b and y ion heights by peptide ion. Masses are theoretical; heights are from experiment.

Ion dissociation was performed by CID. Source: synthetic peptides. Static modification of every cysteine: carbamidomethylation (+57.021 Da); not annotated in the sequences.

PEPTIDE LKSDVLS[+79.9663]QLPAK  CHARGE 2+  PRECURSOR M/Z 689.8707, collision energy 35
* 218.150 ... 3 [y2]
* 242.186 ... 38 [b2]
* 315.203 ... 100 [y3]
* 329.218 ... 10 [b3]
* 412.202 ... 3 [b7^2]
* 428.287 ... 34 [y4]
* 444.245 ... 30 [b4]
* 468.252 ... 2 [y8^2]
* 476.231 ... 2 [b8^2]
* 525.765 ... 11 [y9^2]
* 532.773 ... 3 [b9^2]
* 543.314 ... 42 [b5]
* 556.345 ... 25 [y5]
* 569.281 ... 4 [y10^2]
* 581.299 ... 2 [b10^2]
* 616.818 ... 2 [b11^2]
* 633.329 ... 83 [y11^2]
* 656.398 ... 59 [b6]
* 723.344 ... 56 [y6]
* 823.396 ... 3 [b7]
* 836.428 ... 27 [y7]
* 935.496 ... 24 [y8]
* 951.455 ... 6 [b8]
* 1050.523 ... 14 [y9]
* 1064.539 ... 53 [b9]
* 1137.555 ... 92 [y10]
* 1161.592 ... 3 [b10]
* 1232.629 ... 12 [b11]

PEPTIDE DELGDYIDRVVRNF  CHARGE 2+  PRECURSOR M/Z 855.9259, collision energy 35
* 358.161 ... 2 [b3]
* 436.230 ... 2 [y3]
* 453.251 ... 2 [y7^2]
* 509.793 ... 2 [y8^2]
* 530.209 ... 2 [b5]
* 535.299 ... 4 [y4]
* 591.325 ... 82 [y9^2]
* 634.367 ... 4 [y5]
* 648.838 ... 3 [y10^2]
* 677.349 ... 5 [y11^2]
* 693.273 ... 4 [b6]
* 716.365 ... 14 [b12^2]
* 733.891 ... 27 [y12^2]
* 773.386 ... 21 [b13^2]
* 790.468 ... 33 [y6]
* 798.412 ... 100 [y13^2]
* 806.357 ... 8 [b7]
* 921.384 ... 5 [b8]
* 1077.485 ... 3 [b9]
* 1176.553 ... 4 [b10]
* 1275.622 ... 4 [b11]

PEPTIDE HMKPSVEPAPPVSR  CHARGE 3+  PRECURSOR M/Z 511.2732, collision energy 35
* 229.640 ... 4 [y4^2]
* 262.151 ... 3 [y2]
* 269.107 ... 6 [b2]
* 278.166 ... 88 [y5^2]
* 313.685 ... 2 [y6^2]
* 340.681 ... 3 [b6^2]
* 361.219 ... 2 [y3]
* 362.211 ... 68 [y7^2]
* 397.202 ... 2 [b3]
* 405.202 ... 54 [b7^2]
* 426.732 ... 2 [y8^2]
* 453.729 ... 15 [b8^2]
* 458.272 ... 24 [y4]
* 476.267 ... 2 [y9^2]
* 489.247 ... 91 [b9^2]
* 537.774 ... 7 [b10^2]
* 555.325 ... 96 [y5]
* 568.309 ... 2 [y11^2]
* 581.286 ... 1 [b5]
* 626.362 ... 13 [y6]
* 632.356 ... 9 [y12^2]
* 679.350 ... 2 [b13^2]
* 680.355 ... 11 [b6]
* 697.877 ... 17 [y13^2]
* 723.415 ... 100 [y7]
* 809.397 ... 52 [b7]
* 852.457 ... 4 [y8]
* 977.487 ... 12 [b9]

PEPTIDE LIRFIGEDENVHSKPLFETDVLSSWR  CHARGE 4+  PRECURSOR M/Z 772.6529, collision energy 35
* 227.175 ... 1 [b2]
* 268.135 ... 1 [y4^2]
* 322.218 ... 2 [b5^2]
* 324.677 ... 1 [y5^2]
* 361.198 ... 6 [y2]
* 374.211 ... 7 [y6^2]
* 383.277 ... 5 [b3]
* 415.250 ... 3 [b7^2]
* 431.725 ... 2 [y7^2]
* 448.230 ... 16 [y3]
* 472.764 ... 29 [b8^2]
* 475.249 ... 4 [b12^3]
* 482.248 ... 3 [y8^2]
* 504.260 ... 4 [b13^3]
* 526.616 ... 3 [y13^3]
* 530.345 ... 5 [b4]
* 535.262 ... 77 [y4]
* 537.285 ... 9 [b9^2]
* 546.770 ... 3 [y9^2]
* 546.958 ... 2 [b14^3]
* 555.626 ... 4 [y14^3]
* 579.309 ... 4 [b15^3]
* 594.306 ... 10 [b10^2]
* 601.313 ... 13 [y15^3]
* 617.004 ... 7 [b16^3]
* 620.304 ... 3 [y10^2]
* 634.335 ... 8 [y16^3]
* 643.429 ... 14 [b5]
* 648.346 ... 100 [y5]
* 672.350 ... 24 [y17^3]
* 676.846 ... 8 [y11^2]
* 700.450 ... 18 [b6]
* 709.041 ... 63 [b18^3]
* 712.370 ... 33 [b12^2]
* 715.364 ... 24 [y18^3]
* 725.372 ... 20 [y12^2]
* 742.723 ... 35 [b19^3]
* 747.415 ... 76 [y6]
* 753.706 ... 19 [y19^3]
* 755.886 ... 41 [b13^2]
* 781.066 ... 48 [b20^3]
* 789.420 ... 10 [y13^2]
* 796.720 ... 5 [y20^3]
* 814.088 ... 83 [b21^3]
* 815.728 ... 13 [y21^3]
* 819.934 ... 8 [b14^2]
* 829.493 ... 10 [b7]
* 832.936 ... 14 [y14^2]
* 851.783 ... 15 [b22^3]
* 853.422 ... 10 [y22^3]
* 862.442 ... 36 [y7]
* 868.460 ... 9 [b15^2]
* 880.794 ... 27 [b23^3]
* 901.465 ... 36 [y15^2]
* 902.445 ... 21 [y23^3]
* 909.804 ... 8 [b24^3]
* 925.002 ... 26 [b16^2]
* 944.520 ... 39 [b8]
* 950.999 ... 15 [y16^2]
* 954.479 ... 13 [y24^3]
* 963.489 ... 46 [y8]
* 971.831 ... 12 [b25^3]
* 992.173 ... 7 [y25^3]
* 998.536 ... 20 [b17^2]
* 1008.021 ... 6 [y17^2]
* 1063.057 ... 23 [b18^2]
* 1072.542 ... 77 [y18^2]
* 1073.563 ... 72 [b9]
* 1092.532 ... 17 [y9]
* 1113.581 ... 3 [b19^2]
* 1130.056 ... 3 [y19^2]
* 1171.095 ... 2 [b20^2]
* 1187.605 ... 7 [b10]
* 1194.577 ... 1 [y20^2]
* 1220.629 ... 6 [b21^2]
* 1223.088 ... 2 [y21^2]
* 1239.600 ... 4 [y10]
* 1286.674 ... 12 [b11]
* 1423.733 ... 3 [b12]
* 1431.214 ... 2 [y24^2]
* 1449.737 ... 2 [y12]

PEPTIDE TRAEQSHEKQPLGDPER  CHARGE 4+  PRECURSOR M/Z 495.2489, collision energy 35
* 175.119 ... 4 [y1]
* 201.111 ... 3 [y3^2]
* 258.156 ... 1 [b2]
* 392.203 ... 17 [y7^2]
* 399.199 ... 2 [b10^3]
* 401.214 ... 62 [y3]
* 405.696 ... 5 [b7^2]
* 431.550 ... 17 [b11^3]
* 435.890 ... 5 [y11^3]
* 458.236 ... 6 [b4]
* 464.900 ... 2 [y12^3]
* 469.244 ... 100 [b12^3]
* 488.251 ... 5 [b13^3]
* 516.241 ... 5 [y4]
* 526.594 ... 72 [b14^3]
* 534.265 ... 10 [b9^2]
* 573.263 ... 67 [y5]
* 574.280 ... 18 [y15^3]
* 584.801 ... 5 [y10^2]
* 586.294 ... 3 [b5]
* 598.294 ... 23 [b10^2]
* 601.959 ... 9 [b16^3]
* 646.821 ... 1 [b11^2]
* 653.331 ... 4 [y11^2]
* 673.326 ... 3 [b6]
* 686.347 ... 5 [y6]
* 696.847 ... 3 [y12^2]
* 703.363 ... 3 [b12^2]
* 731.873 ... 2 [b13^2]
* 783.400 ... 6 [y7]
* 789.387 ... 5 [b14^2]
* 810.385 ... 1 [b7]
* 939.428 ... 1 [b8]

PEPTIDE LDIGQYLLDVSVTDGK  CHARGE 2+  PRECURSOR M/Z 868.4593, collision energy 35
* 319.161 ... 5 [y3]
* 342.202 ... 3 [b3]
* 399.224 ... 2 [b4]
* 420.209 ... 29 [y4]
* 519.277 ... 19 [y5]
* 523.790 ... 2 [y10^2]
* 527.282 ... 17 [b5]
* 605.322 ... 3 [y11^2]
* 606.309 ... 82 [y6]
* 669.351 ... 4 [y12^2]
* 690.346 ... 31 [b6]
* 697.862 ... 2 [y13^2]
* 705.378 ... 36 [y7]
* 754.404 ... 53 [y14^2]
* 803.430 ... 43 [b7]
* 811.917 ... 6 [y15^2]
* 820.405 ... 100 [y8]
* 916.514 ... 38 [b8]
* 933.489 ... 89 [y9]
* 1031.541 ... 24 [b9]
* 1046.573 ... 73 [y10]
* 1130.609 ... 37 [b10]
* 1209.636 ... 66 [y11]
* 1217.641 ... 13 [b11]
* 1316.710 ... 11 [b12]
* 1337.695 ... 12 [y12]
* 1394.716 ... 27 [y13]
* 1417.757 ... 5 [b13]
* 1507.800 ... 2 [y14]
* 1532.784 ... 7 [b14]
* 1589.806 ... 2 [b15]

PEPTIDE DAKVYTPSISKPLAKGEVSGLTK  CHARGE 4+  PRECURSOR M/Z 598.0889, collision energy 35
* 187.071 ... 1 [b2]
* 248.160 ... 2 [y2]
* 315.166 ... 4 [b3]
* 397.552 ... 2 [b11^3]
* 400.571 ... 3 [y12^3]
* 414.235 ... 14 [b4]
* 418.266 ... 2 [y4]
* 431.719 ... 1 [b8^2]
* 443.270 ... 2 [y13^3]
* 459.766 ... 4 [y9^2]
* 472.280 ... 3 [y14^3]
* 495.285 ... 4 [y10^2]
* 505.298 ... 7 [y5]
* 509.975 ... 3 [y15^3]
* 533.975 ... 1 [b15^3]
* 538.986 ... 2 [y16^3]
* 551.827 ... 54 [y11^2]
* 571.337 ... 100 [y17^3]
* 577.298 ... 7 [b5]
* 600.353 ... 4 [y12^2]
* 604.366 ... 7 [y6]
* 605.019 ... 21 [y18^3]
* 629.019 ... 1 [b18^3]
* 644.351 ... 2 [b12^2]
* 664.401 ... 9 [y13^2]
* 677.037 ... 2 [b20^3]
* 678.346 ... 16 [b6]
* 692.396 ... 57 [y20^3]
* 700.893 ... 1 [b13^2]
* 707.917 ... 37 [y14^2]
* 714.732 ... 2 [b21^3]
* 733.409 ... 5 [y7]
* 735.095 ... 12 [y21^3]
* 736.411 ... 6 [b14^2]
* 748.414 ... 3 [b22^3]
* 764.459 ... 17 [y15^2]
* 775.398 ... 1 [b7]
* 790.430 ... 28 [y8]
* 800.459 ... 9 [b15^2]
* 807.975 ... 18 [y16^2]
* 856.501 ... 51 [y17^2]
* 862.430 ... 5 [b8]
* 907.025 ... 10 [y18^2]
* 918.525 ... 3 [y9]
* 975.515 ... 4 [b9]
* 989.563 ... 5 [y10]
* 1062.547 ... 3 [b10]
* 1199.699 ... 3 [y12]

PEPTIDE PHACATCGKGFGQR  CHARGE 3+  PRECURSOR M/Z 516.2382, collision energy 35
* 175.119 ... 2 [y1]
* 235.119 ... 21 [b2]
* 306.156 ... 1 [b3]
* 346.696 ... 1 [y6^2]
* 360.199 ... 3 [y3]
* 375.206 ... 2 [y7^2]
* 399.655 ... 1 [b7^2]
* 428.165 ... 1 [b8^2]
* 455.222 ... 4 [y8^2]
* 466.187 ... 3 [b4]
* 492.213 ... 6 [b9^2]
* 505.745 ... 5 [y9^2]
* 507.267 ... 29 [y4]
* 537.224 ... 2 [b5]
* 541.264 ... 4 [y10^2]
* 564.289 ... 13 [y5]
* 594.258 ... 2 [b11^2]
* 621.279 ... 19 [y11^2]
* 622.769 ... 4 [b12^2]
* 638.271 ... 3 [b6]
* 656.798 ... 100 [y12^2]
* 686.798 ... 2 [b13^2]
* 692.384 ... 2 [y6]
* 725.327 ... 6 [y13^2]
* 749.405 ... 3 [y7]
* 798.302 ... 2 [b7]
* 855.324 ... 2 [b8]

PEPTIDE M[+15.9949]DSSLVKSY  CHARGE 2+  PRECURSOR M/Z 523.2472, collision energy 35
* 182.081 ... 27 [y1]
* 263.070 ... 43 [b2]
* 269.113 ... 36 [y2]
* 350.102 ... 17 [b3]
* 392.216 ... 5 [y7^2]
* 397.208 ... 100 [y3]
* 432.710 ... 22 [b8^2]
* 437.134 ... 7 [b4]
* 496.277 ... 49 [y4]
* 550.218 ... 12 [b5]
* 609.361 ... 19 [y5]
* 649.286 ... 55 [b6]
* 696.393 ... 38 [y6]
* 777.381 ... 25 [b7]
* 783.425 ... 33 [y7]
* 864.413 ... 34 [b8]
* 898.452 ... 5 [y8]

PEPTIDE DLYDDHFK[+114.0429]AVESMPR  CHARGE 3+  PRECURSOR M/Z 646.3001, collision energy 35
* 229.118 ... 5 [b2]
* 272.172 ... 3 [y2]
* 359.681 ... 1 [y6^2]
* 392.182 ... 2 [b3]
* 403.212 ... 3 [y3]
* 490.244 ... 12 [y4]
* 507.209 ... 1 [b4]
* 516.269 ... 3 [y8^2]
* 574.754 ... 5 [b8^2]
* 589.803 ... 5 [y9^2]
* 610.273 ... 8 [b9^2]
* 619.287 ... 29 [y5]
* 622.235 ... 2 [b5]
* 658.332 ... 3 [y10^2]
* 659.807 ... 6 [b10^2]
* 715.846 ... 11 [y11^2]
* 718.355 ... 10 [y6]
* 724.328 ... 8 [b11^2]
* 759.294 ... 2 [b6]
* 767.844 ... 2 [b12^2]
* 773.359 ... 16 [y12^2]
* 789.392 ... 12 [y7]
* 833.364 ... 2 [b13^2]
* 854.891 ... 100 [y13^2]
* 906.363 ... 2 [b7]
* 1148.501 ... 1 [b8]

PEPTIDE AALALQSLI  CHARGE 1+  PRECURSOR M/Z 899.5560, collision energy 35
* 327.203 ... 3 [b4]
* 440.287 ... 7 [b5]
* 460.277 ... 4 [y4]
* 568.345 ... 13 [b6]
* 573.361 ... 4 [y5]
* 644.398 ... 1 [y6]
* 655.377 ... 36 [b7]
* 757.482 ... 3 [y7]
* 768.461 ... 100 [b8]